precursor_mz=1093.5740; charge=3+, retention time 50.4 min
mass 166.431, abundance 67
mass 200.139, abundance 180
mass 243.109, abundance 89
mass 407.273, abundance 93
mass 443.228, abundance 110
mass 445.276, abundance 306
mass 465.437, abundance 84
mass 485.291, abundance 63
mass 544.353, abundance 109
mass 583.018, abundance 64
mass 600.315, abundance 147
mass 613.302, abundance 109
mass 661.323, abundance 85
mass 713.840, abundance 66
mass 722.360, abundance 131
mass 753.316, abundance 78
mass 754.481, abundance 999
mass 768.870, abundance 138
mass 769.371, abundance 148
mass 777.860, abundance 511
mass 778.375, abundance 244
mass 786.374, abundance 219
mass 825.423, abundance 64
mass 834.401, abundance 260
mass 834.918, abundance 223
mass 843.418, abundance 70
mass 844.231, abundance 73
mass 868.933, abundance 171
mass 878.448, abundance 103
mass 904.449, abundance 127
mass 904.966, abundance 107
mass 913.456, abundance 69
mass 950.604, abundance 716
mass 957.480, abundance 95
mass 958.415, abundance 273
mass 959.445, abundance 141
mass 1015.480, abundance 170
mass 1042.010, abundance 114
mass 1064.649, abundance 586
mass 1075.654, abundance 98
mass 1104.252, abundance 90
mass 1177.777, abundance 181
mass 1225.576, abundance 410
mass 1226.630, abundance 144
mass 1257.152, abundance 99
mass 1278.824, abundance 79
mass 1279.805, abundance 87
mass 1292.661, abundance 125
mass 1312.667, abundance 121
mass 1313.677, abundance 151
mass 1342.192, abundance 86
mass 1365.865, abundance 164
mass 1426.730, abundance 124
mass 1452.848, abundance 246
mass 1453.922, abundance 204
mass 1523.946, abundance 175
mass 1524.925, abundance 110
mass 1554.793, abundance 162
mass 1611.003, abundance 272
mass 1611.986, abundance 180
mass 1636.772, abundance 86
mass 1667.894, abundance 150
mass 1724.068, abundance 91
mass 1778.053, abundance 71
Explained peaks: 243.109 = internal NQ; 443.228 = internal LSNQ; 445.276 = y4; 485.291 = b4; 544.353 = y5; 600.315 = b5; 613.302 = b12²⁺; 713.840 = b14²⁺; 754.481 = y7; 768.870 = b15-H2O²⁺; 769.371 = b15-H2O²⁺ M+1; 777.860 = b15²⁺; 786.374 = b7; 834.401 = b16²⁺; 904.449 = b18-H2O²⁺; 950.604 = y9; 958.415 = b9; 1064.649 = y10; 1225.576 = b12; 1452.848 = y14
Assignment: RSQLDGEGDGPLSNQLSASSTINPVPLVGLQK as its M+1 isotope (0.90)
Formula: C139H233N41O50
Cleavages seen: 14 of 31
Taxon: Homo sapiens
Neutral mass: 3277.700 Da (M+1 peak)

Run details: Sample organism: Homo sapiens. For digestion, trypsin was used. Spectra were acquired by HCD fragmentation.